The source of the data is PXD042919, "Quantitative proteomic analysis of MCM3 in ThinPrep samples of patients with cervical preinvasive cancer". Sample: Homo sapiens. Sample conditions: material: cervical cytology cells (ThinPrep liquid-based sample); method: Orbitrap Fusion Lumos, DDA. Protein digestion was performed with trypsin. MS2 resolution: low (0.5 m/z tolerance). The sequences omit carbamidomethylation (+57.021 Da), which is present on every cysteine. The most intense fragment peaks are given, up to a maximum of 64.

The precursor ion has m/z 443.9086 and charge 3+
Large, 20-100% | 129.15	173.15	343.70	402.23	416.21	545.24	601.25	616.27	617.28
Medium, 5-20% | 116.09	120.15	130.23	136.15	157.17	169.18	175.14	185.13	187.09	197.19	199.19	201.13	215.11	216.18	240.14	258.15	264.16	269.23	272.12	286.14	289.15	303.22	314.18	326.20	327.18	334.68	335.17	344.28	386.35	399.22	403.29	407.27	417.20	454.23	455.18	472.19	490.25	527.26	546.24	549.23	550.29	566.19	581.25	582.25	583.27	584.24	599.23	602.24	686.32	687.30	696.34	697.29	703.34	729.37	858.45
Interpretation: NTKQEIAE[Methyl]INR
Chance of being right: 80%
Close rivals: something else (20%)
Annotated peaks: y5 at 616.27, y4 at 545.24, b5 at 601.25, y5 iso1 at 617.28, y3 at 402.23, b5-17 at 584.24, y4 iso1 at 546.24, b3 at 344.28, y1 at 175.14, b4 at 472.19, b3-18 at 326.20, y2-17 at 272.12, b5 iso1 at 602.24, y2 at 289.15, b6-17 at 697.29, y1-18 at 157.17, b5-18 at 583.27, b4-18 at 454.23, y4-18 at 527.26, y7 at 858.45, y6 at 729.37, y3 iso1 at 403.29, b6-18 at 696.34